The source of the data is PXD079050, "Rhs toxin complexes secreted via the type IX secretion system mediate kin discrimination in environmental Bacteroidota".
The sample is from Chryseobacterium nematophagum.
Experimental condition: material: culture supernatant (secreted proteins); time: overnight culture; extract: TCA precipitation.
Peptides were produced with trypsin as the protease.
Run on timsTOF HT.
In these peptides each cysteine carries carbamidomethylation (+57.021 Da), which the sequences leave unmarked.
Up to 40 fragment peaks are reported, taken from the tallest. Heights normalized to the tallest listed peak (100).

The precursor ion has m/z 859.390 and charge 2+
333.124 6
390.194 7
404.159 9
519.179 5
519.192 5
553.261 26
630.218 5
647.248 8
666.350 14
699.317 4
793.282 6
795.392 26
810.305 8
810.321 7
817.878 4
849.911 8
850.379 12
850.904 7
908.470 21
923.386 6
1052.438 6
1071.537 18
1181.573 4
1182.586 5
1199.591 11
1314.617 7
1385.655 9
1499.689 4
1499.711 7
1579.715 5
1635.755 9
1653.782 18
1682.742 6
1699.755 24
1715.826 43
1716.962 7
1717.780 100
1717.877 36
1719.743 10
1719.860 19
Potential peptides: {"M(+15.99)ANADQYIELYNEK": "99%"}
Matched intensity: 60%
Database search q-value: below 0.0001
Organism: Chryseobacterium nematophagum
Observed mass: 1716.765 Da
Ion assignments: 333.124 b3 | 390.194 y3 | 404.159 b4 | 519.192 b5 | 553.261 y4 | 630.218 b6-17 | 647.248 b6 | 666.350 y5 | 793.282 b7-17 | 795.392 y6 | 810.305 b7 | 850.379 precursor-18^2 | 908.470 y7 | 923.386 b8 | 1052.438 b9 | 1071.537 y8 | 1181.573 y9-18 | 1182.586 y9-17 | 1199.591 y9 | 1314.617 y10 | 1385.655 y11 | 1499.711 y12 | 1717.780 precursor